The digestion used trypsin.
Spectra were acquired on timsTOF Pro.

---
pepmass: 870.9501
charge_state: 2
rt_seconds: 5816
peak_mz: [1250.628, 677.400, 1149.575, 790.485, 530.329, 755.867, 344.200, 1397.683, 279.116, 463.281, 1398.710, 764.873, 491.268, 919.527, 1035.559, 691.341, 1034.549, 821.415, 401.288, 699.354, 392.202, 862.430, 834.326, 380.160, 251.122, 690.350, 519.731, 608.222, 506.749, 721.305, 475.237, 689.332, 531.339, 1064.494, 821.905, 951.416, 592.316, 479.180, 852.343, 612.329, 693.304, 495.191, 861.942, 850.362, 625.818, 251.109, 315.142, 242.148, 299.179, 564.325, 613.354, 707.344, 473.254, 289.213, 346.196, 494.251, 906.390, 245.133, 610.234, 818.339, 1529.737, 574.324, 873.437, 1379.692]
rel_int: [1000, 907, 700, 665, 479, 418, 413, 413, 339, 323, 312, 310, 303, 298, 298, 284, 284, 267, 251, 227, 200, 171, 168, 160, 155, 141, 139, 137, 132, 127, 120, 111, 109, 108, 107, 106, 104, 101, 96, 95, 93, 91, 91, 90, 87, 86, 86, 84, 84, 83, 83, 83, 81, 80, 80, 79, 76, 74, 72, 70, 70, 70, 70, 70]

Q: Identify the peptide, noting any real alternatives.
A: VLMFTDDELFEILR (confident)

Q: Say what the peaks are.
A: 245.133 (int(LM)), 251.122 (int(MF-CO)), 279.116 (int(MF)), 344.200 (b3), 392.202 (int(LMF)), 401.288 (y3), 473.254 (b4-H2O), 479.180 (int(FTDD)), 491.268 (b4), 495.191 (int(MFTD)), 530.329 (y4), 564.325 (a5), 592.316 (b5), 625.818 (y10^2), 677.400 (y5), 689.332 (b6-H2O), 690.350 (y11-H2O^2), 699.354 (y11^2), 707.344 (b6), 755.867 (y12-H2O^2), 764.873 (y12^2), 790.485 (y6), 821.415 (y13^2), 861.942 (precursor-H2O^2), 862.430 (precursor-NH3^2), 919.527 (y7), 951.416 (b8), 1034.549 (y8), 1035.559 (y8 13C), 1064.494 (b9), 1149.575 (y9), 1250.628 (y10), 1379.692 (y11-H2O), 1397.683 (y11)